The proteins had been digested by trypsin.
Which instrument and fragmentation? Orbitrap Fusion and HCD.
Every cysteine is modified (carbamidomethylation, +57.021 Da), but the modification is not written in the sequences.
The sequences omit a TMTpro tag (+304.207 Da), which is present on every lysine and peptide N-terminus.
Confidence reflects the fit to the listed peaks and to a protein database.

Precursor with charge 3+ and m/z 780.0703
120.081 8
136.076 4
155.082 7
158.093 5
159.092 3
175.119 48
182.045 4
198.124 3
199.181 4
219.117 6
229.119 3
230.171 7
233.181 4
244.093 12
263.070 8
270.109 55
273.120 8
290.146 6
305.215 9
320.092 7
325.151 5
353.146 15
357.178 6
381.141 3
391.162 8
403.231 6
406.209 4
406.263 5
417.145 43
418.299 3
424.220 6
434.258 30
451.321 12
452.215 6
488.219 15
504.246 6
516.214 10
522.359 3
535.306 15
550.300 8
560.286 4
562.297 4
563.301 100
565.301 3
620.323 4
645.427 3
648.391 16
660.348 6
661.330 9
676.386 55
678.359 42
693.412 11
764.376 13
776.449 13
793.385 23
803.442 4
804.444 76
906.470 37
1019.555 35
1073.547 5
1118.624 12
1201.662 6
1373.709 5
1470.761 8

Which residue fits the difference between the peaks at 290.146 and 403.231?
Measured gap 113.085 versus residue mass 113.084: a match to leucine or isoleucine (L/I).

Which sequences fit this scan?
- EEIQPGDM(ox)VIIDQFIDR (99%)

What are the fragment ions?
[(120.081, "immonium F"), (155.082, "int PG"), (158.093, "y1-NH3"), (175.119, "y1"), (229.119, "int ID"), (244.093, "int DQ"), (263.070, "int DM(ox)"), (270.109, "int PGD"), (273.120, "y2-NH3"), (290.146, "y2"), (305.215, "intact tag"), (320.092, "int GDM(ox)"), (357.178, "int IDQ"), (391.162, "int DQF"), (403.231, "y3"), (406.263, "a1"), (417.145, "int PGDM(ox)"), (434.258, "b1"), (504.246, "int IDQF"), (516.214, "int PGDM(ox)V"), (535.306, "a2"), (550.300, "y4"), (563.301, "b2"), (648.391, "a3"), (660.348, "y5-H2O"), (661.330, "y5-NH3"), (676.386, "b3"), (678.359, "y5"), (776.449, "a4"), (793.385, "y6"), (804.444, "b4"), (906.470, "y7"), (1019.555, "y8"), (1073.547, "b7"), (1118.624, "y9"), (1201.662, "y10-CH4SO"), (1373.709, "y12-CH4SO"), (1470.761, "y13-CH4SO")]

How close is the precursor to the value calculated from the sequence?
The calculated value is m/z 780.0688, and the resulting error is +1.9 ppm.

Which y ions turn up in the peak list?
y1, y2, y3, y4, y5, y6, y7, y8 and y9.